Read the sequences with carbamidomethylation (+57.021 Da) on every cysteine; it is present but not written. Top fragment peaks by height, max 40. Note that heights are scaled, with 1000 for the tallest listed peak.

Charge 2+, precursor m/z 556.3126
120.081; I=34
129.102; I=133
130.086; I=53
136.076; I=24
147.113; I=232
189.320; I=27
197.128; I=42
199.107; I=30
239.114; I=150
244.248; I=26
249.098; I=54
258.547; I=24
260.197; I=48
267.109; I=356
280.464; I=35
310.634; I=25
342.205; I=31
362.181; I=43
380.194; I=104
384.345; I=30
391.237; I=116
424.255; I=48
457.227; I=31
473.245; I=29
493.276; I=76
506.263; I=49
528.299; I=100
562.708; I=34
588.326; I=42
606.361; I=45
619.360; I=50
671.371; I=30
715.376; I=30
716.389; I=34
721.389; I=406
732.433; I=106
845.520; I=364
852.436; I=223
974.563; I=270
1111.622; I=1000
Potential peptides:
1. HEILLDMLK (confidence 99%)
Molecular formula: C50H86N12O14S; Monoisotopic mass: 1110.6107 Da; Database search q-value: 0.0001; Order taken from the database: none
Interpreted peaks:
120.081; I=34 (unknown)
129.102; I=133 (y1-H2O)
130.086; I=53 (y1-NH3)
136.076; I=24 (unknown)
147.113; I=232 (y1)
189.320; I=27 (unknown)
197.128; I=42 (unknown)
199.107; I=30 (unknown)
239.114; I=150 (a2)
244.248; I=26 (unknown)
249.098; I=54 (b2-H2O)
258.547; I=24 (unknown)
260.197; I=48 (y2)
267.109; I=356 (b2)
280.464; I=35 (unknown)
310.634; I=25 (unknown)
342.205; I=31 (internal LLD)
362.181; I=43 (b3-H2O)
380.194; I=104 (b3)
384.345; I=30 (unknown)
391.237; I=116 (y3)
424.255; I=48 (unknown)
457.227; I=31 (unknown)
473.245; I=29 (internal LLDM)
493.276; I=76 (b4)
506.263; I=49 (y4)
528.299; I=100 (unknown)
562.708; I=34 (unknown)
588.326; I=42 (unknown)
606.361; I=45 (b5)
619.360; I=50 (unknown)
671.371; I=30 (unknown)
715.376; I=30 (unknown)
716.389; I=34 (unknown)
721.389; I=406 (b6)
732.433; I=106 (y6)
845.520; I=364 (y7)
852.436; I=223 (b7)
974.563; I=270 (y8)
1111.622; I=1000 (precursor)

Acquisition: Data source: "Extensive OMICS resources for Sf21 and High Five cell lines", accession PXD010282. Species in the dataset: Spodoptera frugiperda and Trichoplusia ni. The sample: strain: High Five; material: cells; extract: tryptic peptides, high pH reversed-phase prefractionated; method: MaxQuant Andromeda peak list, HCD FTMS. The sample was digested using trypsin. Charge deconvolution was applied to those fragments whose charge was readable.